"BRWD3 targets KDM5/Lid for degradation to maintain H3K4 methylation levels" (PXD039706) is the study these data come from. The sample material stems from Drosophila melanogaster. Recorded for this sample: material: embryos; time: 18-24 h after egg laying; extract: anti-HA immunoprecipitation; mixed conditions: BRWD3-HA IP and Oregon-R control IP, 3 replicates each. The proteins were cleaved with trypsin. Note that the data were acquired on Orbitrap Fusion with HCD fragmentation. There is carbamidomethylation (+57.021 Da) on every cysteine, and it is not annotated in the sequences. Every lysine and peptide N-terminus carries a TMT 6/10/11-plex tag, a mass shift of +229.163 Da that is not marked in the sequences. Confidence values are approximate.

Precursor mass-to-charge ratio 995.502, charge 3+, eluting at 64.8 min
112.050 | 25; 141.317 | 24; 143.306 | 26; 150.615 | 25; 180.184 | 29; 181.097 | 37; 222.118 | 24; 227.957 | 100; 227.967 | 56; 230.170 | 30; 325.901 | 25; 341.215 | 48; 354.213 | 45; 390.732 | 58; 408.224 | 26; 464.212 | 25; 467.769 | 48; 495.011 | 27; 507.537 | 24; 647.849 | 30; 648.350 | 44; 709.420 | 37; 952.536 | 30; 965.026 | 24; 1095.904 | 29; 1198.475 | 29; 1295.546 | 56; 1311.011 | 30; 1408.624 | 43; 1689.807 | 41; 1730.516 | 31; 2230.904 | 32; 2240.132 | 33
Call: SVHGVAATTQNPAIIDCADDVVTSSAR
Confidence in the match: 60%
Precursor neutral mass: 2983.484 Da
Fragment ions:
112.050 | 25 (?); 141.317 | 24 (?); 143.306 | 26 (?); 150.615 | 25 (?); 180.184 | 29 (?); 181.097 | 37 (?); 222.118 | 24 (?); 227.957 | 100 (?); 227.967 | 56 (?); 230.170 | 30 (intact tag); 325.901 | 25 (?); 341.215 | 48 (?); 354.213 | 45 (?); 390.732 | 58 (b6++); 408.224 | 26 (?); 464.212 | 25 (?); 467.769 | 48 (b8-H2O++); 495.011 | 27 (?); 507.537 | 24 (?); 647.849 | 30 (?); 648.350 | 44 (b11++); 709.420 | 37 (b5); 952.536 | 30 (b8); 965.026 | 24 (?); 1095.904 | 29 (?); 1198.475 | 29 (?); 1295.546 | 56 (y12); 1311.011 | 30 (?); 1408.624 | 43 (y13); 1689.807 | 41 (y16); 1730.516 | 31 (?); 2230.904 | 32 (?); 2240.132 | 33 (?)